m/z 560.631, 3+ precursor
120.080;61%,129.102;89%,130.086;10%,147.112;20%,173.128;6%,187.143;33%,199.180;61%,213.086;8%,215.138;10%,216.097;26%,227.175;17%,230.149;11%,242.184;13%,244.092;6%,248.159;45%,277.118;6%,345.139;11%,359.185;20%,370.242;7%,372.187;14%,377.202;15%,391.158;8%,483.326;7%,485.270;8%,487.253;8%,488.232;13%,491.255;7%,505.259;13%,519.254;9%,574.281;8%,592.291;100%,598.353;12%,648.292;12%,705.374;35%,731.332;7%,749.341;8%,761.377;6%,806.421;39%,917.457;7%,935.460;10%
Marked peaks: 147.112 is y1 +K | 248.159 is y2 +T | 377.202 is y3 +E | 505.259 is y4 +Q | 592.291 is y5 +S | 705.374 is y6 +L | 806.421 is y7 +T | 935.460 is y8 +E | 227.175 is b2 +IL | 483.326 is b4 +KQ | 598.353 is b5 +D | 129.102 is y1-H2O | 130.086 is y1-NH3 | 230.149 is y2-H2O | 487.253 is y4-H2O | 488.232 is y4-NH3 | 574.281 is y5-H2O | 917.457 is y8-H2O | 199.180 is a2 | 187.143 is internal TL-CO | 215.138 is internal TL | 216.097 is internal SQ | 242.184 is internal LK | 244.092 is internal QD | 277.118 is internal FE | 345.139 is internal SQE | 370.242 is internal LKQ | 372.187 is internal KQD | 391.158 is internal QDF | 485.270 is internal LKQD | 519.254 is internal KQDF | 120.080 is F immonium
Ranking:
  ILKQDFETLSQETK (99%)
Modified residues: none | Molecular formula: C74H122N18O26 | Calculated mass: 1678.8778 Da | Intensity explained: 91% | Species: Homo sapiens | Observed mass: 1678.871 Da | Order taken from the database: K3-Q4

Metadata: The analysed material came from Homo sapiens. Sample conditions: strain: HEK293; material: NOX4 co-immunoprecipitate from cell lysate; treatment: bait: anti-NOX4 antibody; mixed: NOX4 overexpressing versus control HEK293 cells; fraction: gel slice 08. Digestion of the proteins employed trypsin. Fragmented using HCD.